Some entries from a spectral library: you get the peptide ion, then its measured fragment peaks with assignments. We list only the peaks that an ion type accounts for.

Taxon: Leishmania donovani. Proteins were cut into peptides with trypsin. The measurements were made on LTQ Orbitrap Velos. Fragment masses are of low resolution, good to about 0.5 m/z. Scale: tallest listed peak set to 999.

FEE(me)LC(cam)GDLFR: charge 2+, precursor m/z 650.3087
249.0 249 a2
277.0 326 b2
322.2 127 y2
375.2 39 y6-H2O++
420.1 525 b3
435.3 120 y3
505.2 125 a4
533.3 157 b4
550.2 122 y4
607.2 739 y5
693.3 77 b5
767.3 999 y6
865.4 64 b7
880.4 629 y7
978.4 62 b8
1023.4 529 y8
1125.5 57 b9
Est. probability: 85%
Not ruled out: FE(me)ELC(cam)GDLFR (confidence 5%)

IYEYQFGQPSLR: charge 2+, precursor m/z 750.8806
249.2 103 a2
277.2 70 b2
406.2 123 b3
472.2 999 y4
569.3 64 b4
600.3 124 y5
657.4 422 y6
697.3 122 b5
804.4 462 y7
844.4 238 b6
901.5 136 b7
932.5 182 y8
1011.6 102 b8-H2O
1029.4 494 b8
1095.5 216 y9
1224.6 167 y10
1225.6 93 y10 M+1
Est. probability: 99%

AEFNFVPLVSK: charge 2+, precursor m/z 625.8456
201.1 133 b2
234.0 136 y2
333.1 87 y3
348.2 148 b3
446.2 49 y4
462.3 167 b4
525.7 127 y9++
543.3 999 y5
544.3 83 y5 M+1
591.4 75 b5-H2O
592.3 242 b5-NH3
642.4 604 y6
643.4 62 y6 M+1
691.3 241 b6-NH3
708.4 161 b6
789.6 383 y7
903.5 307 y8
904.5 51 y8 M+1
1000.6 50 b9-NH3
1017.6 153 b9
1033.6 110 y9-NH3
1050.5 189 y9
Est. probability: 99%

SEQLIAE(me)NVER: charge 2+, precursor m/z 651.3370
304.2 107 y2
345.2 80 b3
430.2 104 a4
458.3 173 b4
517.4 231 y4
543.2 161 y9++ or a5
571.4 360 b5
660.4 285 y5
731.4 999 y6
767.4 96 b7-H2O
785.5 175 b7
844.4 491 y7
957.5 139 y8
998.5 118 b9
Est. probability: 90%